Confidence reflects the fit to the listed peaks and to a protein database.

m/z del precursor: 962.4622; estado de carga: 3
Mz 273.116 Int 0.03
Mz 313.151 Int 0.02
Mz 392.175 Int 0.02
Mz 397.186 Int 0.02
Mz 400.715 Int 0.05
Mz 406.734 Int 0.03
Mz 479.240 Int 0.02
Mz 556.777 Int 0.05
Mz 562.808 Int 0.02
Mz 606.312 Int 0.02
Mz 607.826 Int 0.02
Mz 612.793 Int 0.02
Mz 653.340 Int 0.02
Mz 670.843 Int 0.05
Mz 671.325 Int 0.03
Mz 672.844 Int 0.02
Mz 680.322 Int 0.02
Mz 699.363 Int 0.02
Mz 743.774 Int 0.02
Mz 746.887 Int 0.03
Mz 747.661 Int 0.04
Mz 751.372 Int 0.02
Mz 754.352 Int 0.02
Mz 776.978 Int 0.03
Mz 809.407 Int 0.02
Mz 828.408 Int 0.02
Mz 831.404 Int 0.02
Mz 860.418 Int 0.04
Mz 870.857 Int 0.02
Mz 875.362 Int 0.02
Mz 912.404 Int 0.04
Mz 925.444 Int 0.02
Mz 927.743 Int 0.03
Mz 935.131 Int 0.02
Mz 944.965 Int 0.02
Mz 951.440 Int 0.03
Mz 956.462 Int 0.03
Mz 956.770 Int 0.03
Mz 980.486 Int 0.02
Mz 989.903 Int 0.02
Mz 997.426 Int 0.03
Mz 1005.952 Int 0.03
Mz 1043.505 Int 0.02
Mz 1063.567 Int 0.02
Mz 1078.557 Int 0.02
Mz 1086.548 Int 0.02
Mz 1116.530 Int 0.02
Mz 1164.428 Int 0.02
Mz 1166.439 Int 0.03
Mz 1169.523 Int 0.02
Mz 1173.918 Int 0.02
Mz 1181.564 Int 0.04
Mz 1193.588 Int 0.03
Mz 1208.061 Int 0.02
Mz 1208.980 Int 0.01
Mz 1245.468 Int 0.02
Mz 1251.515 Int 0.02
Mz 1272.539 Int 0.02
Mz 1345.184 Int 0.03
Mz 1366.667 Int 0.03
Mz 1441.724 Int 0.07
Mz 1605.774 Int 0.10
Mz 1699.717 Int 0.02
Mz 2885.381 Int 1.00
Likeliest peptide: RSQVGYHQVGVETYGGGIWSTWFDR (prob. 90%)
Monoisotopic mass: 2884.3681 Da
Precursor mass error: -1.2 ppm
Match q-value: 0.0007
Observed mass: 2884.365 Da
Order not shown by the fragments: R1-V4, G5-H7, V9-G10, Y14-G15, G16-I18, W19-R25
Fragment ions: 612.79 -> y10++; 1208.06 -> y21++; 828.41 -> b7; 956.46 -> b8; 556.78 -> b10++; 606.31 -> b11++; 670.84 -> b12++; 1441.72 -> b13; 831.40 -> b15++; 944.97 -> b18++; 273.12 -> y2-NH3; 397.19 -> y6-H2O++; 956.77 -> p-NH3+++; 2885.38 -> p

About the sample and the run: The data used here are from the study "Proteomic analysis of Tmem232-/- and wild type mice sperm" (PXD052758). The sample derives from Mus musculus. Proteins were digested with trypsin. Acquired on timsTOF Pro. Fragments with a clear isotope pattern were recalculated as singly charged ions.